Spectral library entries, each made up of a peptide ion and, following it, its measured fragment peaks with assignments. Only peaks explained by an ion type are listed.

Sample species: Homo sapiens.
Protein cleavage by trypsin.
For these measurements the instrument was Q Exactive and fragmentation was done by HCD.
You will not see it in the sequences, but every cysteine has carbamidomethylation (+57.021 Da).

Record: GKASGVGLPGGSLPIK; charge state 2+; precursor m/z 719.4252
Mz 129.102 Int 58 = y1-H2O+
Mz 130.086 Int 9 = y1-NH3+
Mz 147.113 Int 19 = y1+
Mz 169.097 Int 7 = b2-NH3+
Mz 183.149 Int 7 = int LP-CO
Mz 186.124 Int 35 = b2+
Mz 211.144 Int 9 = int LP
Mz 239.150 Int 18 = b3-H2O+
Mz 257.161 Int 11 = b3+
Mz 315.166 Int 9 = int ASGV
Mz 344.192 Int 8 = b4+
Mz 357.249 Int 45 = y3+
Mz 412.219 Int 8 = int PGGSL
Mz 470.333 Int 6 = y4+
Mz 472.286 Int 7 = a6+
Mz 500.282 Int 17 = b6+
Mz 642.390 Int 8 = a8+
Mz 652.375 Int 6 = b8-H2O+
Mz 670.387 Int 23 = b8+
Mz 710.418 Int 8 = parent-H2O++
Mz 768.459 Int 100 = y8+
Mz 881.547 Int 8 = y9+
Mz 938.565 Int 57 = y10+
Mz 1037.632 Int 9 = y11+
Mz 1081.597 Int 16 = b13+
Mz 1094.655 Int 24 = y12+
Mz 1181.686 Int 32 = y13+
Mz 1252.726 Int 26 = y14+
Chance of being right: 99%

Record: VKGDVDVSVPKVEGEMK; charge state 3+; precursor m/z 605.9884
Mz 129.102 Int 100 = y1-H2O+
Mz 130.086 Int 8 = y1-NH3+
Mz 147.113 Int 13 = y1+
Mz 278.153 Int 10 = y2+
Mz 387.150 Int 7 = int GDVD
Mz 459.241 Int 15 = y8++
Mz 572.965 Int 7 = y16+++
Mz 593.257 Int 8 = y5+
Mz 614.312 Int 5 = b6+
Mz 640.327 Int 9 = int PKVEGE
Mz 692.327 Int 9 = y6+
Mz 794.896 Int 13 = y15++
Mz 800.413 Int 10 = b8+
Mz 899.473 Int 5 = b9+
Mz 917.474 Int 46 = y8+
Mz 1103.577 Int 11 = y10+
Chance of being right: 99%

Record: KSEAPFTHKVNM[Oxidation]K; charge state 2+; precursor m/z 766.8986
Mz 101.108 Int 6 = a1+
Mz 129.102 Int 31 = y1-H2O+
Mz 216.134 Int 6 = b2+
Mz 294.148 Int 8 = y2+
Mz 327.166 Int 6 = b3-H2O+
Mz 344.192 Int 10 = y3-CH4SO+
Mz 345.177 Int 10 = b3+
Mz 388.218 Int 6 = a4+
Mz 398.203 Int 8 = b4-H2O+
Mz 408.191 Int 15 = y3+
Mz 416.213 Int 25 = b4+
Mz 443.261 Int 6 = y4-CH4SO+
Mz 507.259 Int 10 = y4+
Mz 527.295 Int 6 = y9-CH4SO++
Mz 559.294 Int 10 = y9++
Mz 611.328 Int 7 = b11-H2O++
Mz 635.354 Int 9 = y5+
Mz 670.851 Int 15 = y12-CH4SO++
Mz 693.843 Int 9 = b12++
Mz 702.849 Int 29 = y12++
Mz 734.897 Int 100 = parent-CH4SO++
Mz 757.891 Int 18 = parent-H2O++
Mz 758.389 Int 23 = parent-NH3++
Mz 772.412 Int 9 = y6+
Mz 873.460 Int 6 = y7+
Mz 898.439 Int 13 = b8+
Mz 1026.535 Int 14 = b9+
Mz 1053.581 Int 40 = y9-CH4SO+
Mz 1099.571 Int 6 = y9-H2O+
Mz 1107.593 Int 11 = b10-H2O+
Mz 1117.580 Int 51 = y9+
Mz 1124.619 Int 9 = y10-CH4SO+
Mz 1125.605 Int 16 = b10+
Mz 1188.619 Int 12 = y10+
Mz 1239.650 Int 8 = b11+
Mz 1340.694 Int 9 = y12-CH4SO+
Mz 1404.694 Int 9 = y12+
Chance of being right: 99%

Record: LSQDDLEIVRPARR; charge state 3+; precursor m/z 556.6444
Mz 101.071 Int 23 = imm. Q
Mz 173.128 Int 43 = a2+
Mz 175.119 Int 75 = y1+
Mz 201.123 Int 30 = b2+
Mz 215.139 Int 12 = int LE-CO
Mz 216.098 Int 12 = int SQ
Mz 243.134 Int 12 = int LE
Mz 434.284 Int 15 = y7++
Mz 498.806 Int 16 = y8++
Mz 546.836 Int 10 = y9-NH3++
Mz 604.351 Int 12 = y10-NH3++
Mz 612.861 Int 49 = y10++
Mz 661.369 Int 16 = y11-H2O++
Mz 661.865 Int 18 = y11-NH3++
Mz 670.374 Int 79 = y11++
Mz 725.398 Int 21 = y12-H2O++
Mz 725.893 Int 45 = y12-NH3++
Mz 734.404 Int 51 = y12++
Mz 768.915 Int 28 = y13-H2O++
Mz 769.410 Int 44 = y13-NH3++
Mz 777.919 Int 100 = y13++
Chance of being right: 99%

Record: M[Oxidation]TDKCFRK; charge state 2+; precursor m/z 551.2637
Mz 129.102 Int 33 = y1-H2O+
Mz 130.086 Int 5 = y1-NH3+
Mz 147.113 Int 8 = y1+
Mz 185.092 Int 5 = b2-CH4SO+
Mz 221.095 Int 7 = a2+
Mz 244.129 Int 5 = int DK
Mz 249.090 Int 12 = b2+
Mz 303.213 Int 5 = y2+
Mz 364.116 Int 6 = b3+
Mz 369.707 Int 16 = y5++
Mz 427.220 Int 11 = y6++
Mz 450.282 Int 7 = y3+
Mz 468.739 Int 12 = y7-H2O++
Mz 477.744 Int 12 = y7++
Mz 478.208 Int 14 = b7++
Mz 519.263 Int 100 = parent-CH4SO++
Mz 542.256 Int 22 = parent-H2O++
Mz 610.312 Int 41 = y4+
Mz 738.406 Int 26 = y5+
Mz 853.433 Int 31 = y6+
Mz 954.486 Int 9 = y7+
Chance of being right: 99%